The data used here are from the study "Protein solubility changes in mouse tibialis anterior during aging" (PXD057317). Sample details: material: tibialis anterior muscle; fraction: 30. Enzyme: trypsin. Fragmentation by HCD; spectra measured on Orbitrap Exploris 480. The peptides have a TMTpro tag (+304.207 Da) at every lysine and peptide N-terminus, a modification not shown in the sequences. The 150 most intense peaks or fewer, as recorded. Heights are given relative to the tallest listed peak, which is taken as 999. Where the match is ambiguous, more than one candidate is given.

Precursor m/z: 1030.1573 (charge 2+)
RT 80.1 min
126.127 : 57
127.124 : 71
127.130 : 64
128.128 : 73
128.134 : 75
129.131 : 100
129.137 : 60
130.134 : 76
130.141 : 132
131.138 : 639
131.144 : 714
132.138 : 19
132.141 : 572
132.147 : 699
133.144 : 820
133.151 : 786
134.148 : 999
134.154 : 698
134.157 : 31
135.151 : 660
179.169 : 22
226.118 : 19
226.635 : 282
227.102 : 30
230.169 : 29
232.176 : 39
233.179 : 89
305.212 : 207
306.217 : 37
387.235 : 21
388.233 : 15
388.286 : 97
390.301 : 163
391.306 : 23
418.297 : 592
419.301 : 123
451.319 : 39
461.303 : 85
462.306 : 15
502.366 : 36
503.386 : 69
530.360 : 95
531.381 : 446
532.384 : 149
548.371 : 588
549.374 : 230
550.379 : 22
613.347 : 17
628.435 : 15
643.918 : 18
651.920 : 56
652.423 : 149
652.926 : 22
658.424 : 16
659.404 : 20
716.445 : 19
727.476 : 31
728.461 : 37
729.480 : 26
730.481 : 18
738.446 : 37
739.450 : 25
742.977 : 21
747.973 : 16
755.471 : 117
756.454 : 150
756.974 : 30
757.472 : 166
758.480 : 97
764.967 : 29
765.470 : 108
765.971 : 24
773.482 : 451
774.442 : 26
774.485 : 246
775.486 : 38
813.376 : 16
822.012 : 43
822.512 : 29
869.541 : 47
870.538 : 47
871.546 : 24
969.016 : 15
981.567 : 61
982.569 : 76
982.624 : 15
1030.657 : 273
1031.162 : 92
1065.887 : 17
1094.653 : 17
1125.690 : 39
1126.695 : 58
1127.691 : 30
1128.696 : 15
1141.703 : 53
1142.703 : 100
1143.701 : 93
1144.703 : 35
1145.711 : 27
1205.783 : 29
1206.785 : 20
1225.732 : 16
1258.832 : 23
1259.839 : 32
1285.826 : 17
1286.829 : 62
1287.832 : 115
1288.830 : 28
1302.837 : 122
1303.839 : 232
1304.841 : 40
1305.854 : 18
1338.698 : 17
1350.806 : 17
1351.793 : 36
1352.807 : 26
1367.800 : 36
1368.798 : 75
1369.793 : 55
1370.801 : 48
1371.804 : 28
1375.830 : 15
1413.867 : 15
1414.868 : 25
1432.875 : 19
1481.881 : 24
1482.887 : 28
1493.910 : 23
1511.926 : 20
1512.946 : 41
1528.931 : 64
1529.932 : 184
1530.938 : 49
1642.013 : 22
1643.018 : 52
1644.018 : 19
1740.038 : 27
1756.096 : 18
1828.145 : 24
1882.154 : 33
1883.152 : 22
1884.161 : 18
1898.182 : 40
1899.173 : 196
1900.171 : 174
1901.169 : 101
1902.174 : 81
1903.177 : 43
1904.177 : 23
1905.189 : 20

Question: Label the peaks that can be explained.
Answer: 451.319 (y1+ +K) | 548.371 (y2+ +P) | 773.482 (y4+ +PQ) | 1205.783 (y5+ +K) | 1302.837 (y6+ +P) | 651.920 (y6++) | 716.445 (y7++ +E) | 1528.931 (y8+ +P) | 764.967 (y8++) | 1642.013 (y9+ +L) | 418.297 (b1+ +L) | 531.381 (b2+ +L) | 628.435 (b3+ +P) | 757.472 (b4+ +E) | 1286.829 (b6+ +PK) | 643.918 (b6++) | 1511.926 (b8+ +PQ) | 530.360 (y2-H2O+) | 659.404 (y3-NH3+) | 755.471 (y4-H2O+) | 756.454 (y4-NH3+) | 1413.867 (y7-H2O+) | 390.301 (a1+) | 503.386 (a2+) | 729.480 (a4+) | 1258.832 (a6+) | 226.118 (int(PQ)) | 227.102 (int(PE)) | 981.567 (int(PEPKPQ)) | 305.212 (intact tag) | 126.127 (reporter ion) | 127.124 (reporter ion) | 127.130 (reporter ion) | 128.128 (reporter ion) | 128.134 (reporter ion) | 129.131 (reporter ion) | 129.137 (reporter ion) | 130.134 (reporter ion) | 130.141 (reporter ion) | 131.138 (reporter ion) | 131.144 (reporter ion) | 132.138 (reporter ion) | 132.141 (reporter ion) | 132.147 (reporter ion) | 133.144 (reporter ion) | 133.151 (reporter ion) | 134.148 (reporter ion) | 134.154 (reporter ion) | 134.157 (reporter ion) | 135.151 (reporter ion) | 306.217 (intact tag iso1) | 391.306 (a1+ iso1) | 419.301 (b1+ iso1) | 532.384 (b2+ iso1) | 549.374 (y2+ iso1) | 550.379 (y2+ iso2) | 730.481 (a4+ iso1) | 758.480 (b4+ iso1) | 774.485 (y4+ iso1) | 775.486 (y4+ iso2) | 1206.785 (y5+ iso1) | 1259.839 (a6+ iso1)

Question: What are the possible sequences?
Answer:
#1 LLPEPKPQPK (almost certain, 99%)